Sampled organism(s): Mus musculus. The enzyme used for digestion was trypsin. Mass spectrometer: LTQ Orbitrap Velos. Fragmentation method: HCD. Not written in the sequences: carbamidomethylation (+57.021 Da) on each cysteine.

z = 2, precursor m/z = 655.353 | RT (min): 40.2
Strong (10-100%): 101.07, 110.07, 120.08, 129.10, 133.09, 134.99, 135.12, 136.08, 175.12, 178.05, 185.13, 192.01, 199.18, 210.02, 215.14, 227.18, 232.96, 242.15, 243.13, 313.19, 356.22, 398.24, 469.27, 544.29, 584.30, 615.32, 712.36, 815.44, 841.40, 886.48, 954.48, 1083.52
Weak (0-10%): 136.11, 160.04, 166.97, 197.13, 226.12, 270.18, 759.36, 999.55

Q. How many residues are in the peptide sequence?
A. The peptide has 12 residues.

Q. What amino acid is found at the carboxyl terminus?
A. Lysine, K.

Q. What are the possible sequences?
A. LLELEQDASSAK[Label:13C(6)]
Confidence in the match: firm

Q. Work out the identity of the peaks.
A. 199.18: a_2, 227.18: b_2, 841.40: y_8, 135.12: y_1-H2O, 954.48: y_9, 1083.52: y_10, 101.07: imm Q, 356.22: b_3, 584.30: y_6, 398.24: y_4, 712.36: y_7, 469.27: y_5, 136.11: y_1-NH3

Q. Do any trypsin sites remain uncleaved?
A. Missed sites: 0.